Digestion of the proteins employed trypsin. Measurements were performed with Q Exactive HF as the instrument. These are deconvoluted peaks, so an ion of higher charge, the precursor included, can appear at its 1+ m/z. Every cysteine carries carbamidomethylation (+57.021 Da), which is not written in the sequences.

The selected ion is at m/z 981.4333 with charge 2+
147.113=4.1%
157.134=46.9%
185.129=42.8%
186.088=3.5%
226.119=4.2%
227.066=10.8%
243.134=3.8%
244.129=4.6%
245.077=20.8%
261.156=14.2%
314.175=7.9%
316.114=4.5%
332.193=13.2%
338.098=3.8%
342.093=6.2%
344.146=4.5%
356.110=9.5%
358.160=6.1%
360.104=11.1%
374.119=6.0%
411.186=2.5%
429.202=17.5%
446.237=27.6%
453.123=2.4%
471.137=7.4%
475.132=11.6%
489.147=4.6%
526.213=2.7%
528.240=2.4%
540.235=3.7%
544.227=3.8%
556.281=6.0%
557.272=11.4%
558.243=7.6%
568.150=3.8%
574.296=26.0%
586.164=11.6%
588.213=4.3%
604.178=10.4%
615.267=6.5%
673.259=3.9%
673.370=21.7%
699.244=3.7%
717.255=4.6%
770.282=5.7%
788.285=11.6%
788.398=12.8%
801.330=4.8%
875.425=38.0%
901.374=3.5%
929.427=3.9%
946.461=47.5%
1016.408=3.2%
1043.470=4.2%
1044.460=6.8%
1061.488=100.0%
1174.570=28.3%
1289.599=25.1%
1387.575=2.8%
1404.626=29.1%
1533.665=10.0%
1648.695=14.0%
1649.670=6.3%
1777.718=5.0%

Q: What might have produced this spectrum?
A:
- ALEDEDDIDASDVQNANK | 99%

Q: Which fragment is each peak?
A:
- 147.113: y1
- 157.134: a2
- 185.129: b2
- 186.088: internal NA
- 227.066: internal ED-H2O
- 243.134: internal LE
- 244.129: y2-NH3
- 245.077: internal ED
- 261.156: y2
- 314.175: b3
- 332.193: y3
- 342.093: internal DED-H2O
- 344.146: internal DDI
- 356.110: internal EDE-H2O
- 358.160: internal LED
- 360.104: internal DED
- 374.119: internal EDE
- 411.186: b4-H2O
- 429.202: b4
- 446.237: y4
- 475.132: internal DEDD
- 489.147: internal EDED
- 540.235: b5-H2O
- 557.272: y5-NH3
- 558.243: b5
- 574.296: y5
- 673.259: b6
- 673.370: y6
- 770.282: b7-H2O
- 788.285: b7
- 788.398: y7
- 875.425: y8
- 901.374: b8
- 929.427: y9-NH3
- 946.461: y9
- 1016.408: b9
- 1043.470: y10-H2O
- 1044.460: y10-NH3
- 1061.488: y10
- 1174.570: y11
- 1289.599: y12
- 1404.626: y13
- 1533.665: y14
- 1648.695: y15
- 1777.718: y16

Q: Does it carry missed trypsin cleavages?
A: The peptide contains none.